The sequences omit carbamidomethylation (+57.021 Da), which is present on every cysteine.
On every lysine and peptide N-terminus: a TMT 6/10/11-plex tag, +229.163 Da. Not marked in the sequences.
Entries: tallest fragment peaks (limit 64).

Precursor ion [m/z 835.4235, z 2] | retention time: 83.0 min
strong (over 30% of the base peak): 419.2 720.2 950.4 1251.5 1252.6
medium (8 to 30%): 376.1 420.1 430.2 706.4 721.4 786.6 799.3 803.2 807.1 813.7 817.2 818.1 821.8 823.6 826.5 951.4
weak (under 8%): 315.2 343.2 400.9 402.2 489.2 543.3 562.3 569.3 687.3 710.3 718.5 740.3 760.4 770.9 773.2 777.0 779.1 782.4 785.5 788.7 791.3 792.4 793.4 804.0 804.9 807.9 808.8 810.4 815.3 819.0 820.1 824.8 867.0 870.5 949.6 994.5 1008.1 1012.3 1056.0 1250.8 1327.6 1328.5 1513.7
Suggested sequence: LSIYEDWDPFR
Posterior probability: 0.95
Molecular formula: C76[13C]4H113N16[15N]O22; Precursor error: -1.6 ppm; Backbone bonds with an ion: 6 of 10; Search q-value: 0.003; Species: Homo sapiens; Observed mass: 1668.832 Da; Order not shown by the fragments: E5-D6, W7-D8, P9-R11
Annotation:
| m/z | ion |
|---|---|
| 1251.5 | b8 |
| 419.2 | y3 |
| 950.4 | b6 |
| 720.2 | y5 |
| 1252.6 | b8 M+1 |
| 826.5 | precursor-H2O²⁺ |
| 817.2 | y6-H2O |
| 818.1 | y6-H2O M+1 |
| 951.4 | b6 M+1 |
| 721.4 | y5 M+1 |
| 420.1 | y3 M+1 |
| 706.4 | b4 |
| 430.2 | b2 |
| 343.2 | b1 |
| 543.3 | b3 |
| 1327.6 | y10 |
| 315.2 | a1 |

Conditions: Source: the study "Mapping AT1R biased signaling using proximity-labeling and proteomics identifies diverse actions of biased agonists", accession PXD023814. Organism of origin: Homo sapiens. The sample: material: cells (streptavidin-enriched proximity-labeled proteins); genotype: doxycycline-inducible AT1R-APEX overexpression; extract: biotin-streptavidin enrichment; method: TMT multiplexed labeling, Orbitrap. Protease used: trypsin. Fragmented using CID. Expect fragment mass errors of up to 0.5 m/z.